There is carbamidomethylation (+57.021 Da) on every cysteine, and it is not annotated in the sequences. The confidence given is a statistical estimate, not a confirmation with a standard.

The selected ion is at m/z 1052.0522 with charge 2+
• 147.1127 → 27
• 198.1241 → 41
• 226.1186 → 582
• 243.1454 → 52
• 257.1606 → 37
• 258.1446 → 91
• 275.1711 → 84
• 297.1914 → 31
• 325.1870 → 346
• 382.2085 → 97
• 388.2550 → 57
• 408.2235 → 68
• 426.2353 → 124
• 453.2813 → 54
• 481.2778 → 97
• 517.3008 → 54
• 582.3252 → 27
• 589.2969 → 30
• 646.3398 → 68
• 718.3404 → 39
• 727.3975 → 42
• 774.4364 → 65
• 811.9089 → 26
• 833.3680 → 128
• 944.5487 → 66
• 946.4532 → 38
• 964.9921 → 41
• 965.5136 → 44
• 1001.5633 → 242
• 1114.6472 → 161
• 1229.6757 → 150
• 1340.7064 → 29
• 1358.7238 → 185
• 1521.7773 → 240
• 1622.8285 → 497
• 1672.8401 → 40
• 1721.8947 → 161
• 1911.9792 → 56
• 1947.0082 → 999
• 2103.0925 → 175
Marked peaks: 147.1127 -> y1 +K, 275.1711 -> y2 +Q, 388.2550 -> y3 +I, 517.3008 -> y4 +E, 646.3398 -> y5 +E, 774.4364 -> y6 +K, 944.5487 -> y8 +GL, 1001.5633 -> y9 +G, 1114.6472 -> y10 +I, 1229.6757 -> y11 +D, 1358.7238 -> y12 +E, 1521.7773 -> y13 +Y, 1622.8285 -> y14 +T, 1721.8947 -> y15 +V, 1947.0082 -> y17 +PQ, 382.2085 -> b4, 481.2778 -> b5 +V, 582.3252 -> b6 +T, 257.1606 -> y2-18, 258.1446 -> y2-17, 1340.7064 -> y12-18, 453.2813 -> a5, 2103.0925 -> prec, 198.1241 -> internal PQ-28, 226.1186 -> internal PQ, 325.1870 -> internal VPQ, 426.2353 -> internal PQVT, 589.2969 -> internal PQVTY, 718.3404 -> internal PQVTYE
Proposed peptide: GVPQVTYEDIGGLKEEIQK (0.99)
Formula: C93H151N23O32 | Calculated mass: 2102.0895 Da | Precursor error: +0.1 ppm | Cleavages seen: 15 of 18 | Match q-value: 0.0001 | From protein: AAA family ATPase, CDC48 subfamily protein (cdc48-6, A0A060HU21) | Position in protein: 170-188 | Measured neutral mass: 2102.090 Da

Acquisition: The sample was obtained from Nitrososphaera viennensis EN76. Proteolysis: trypsin. Spectra from Q Exactive Plus. Fragment m/z values are singly charged equivalents where a charge could be assigned, and as recorded otherwise.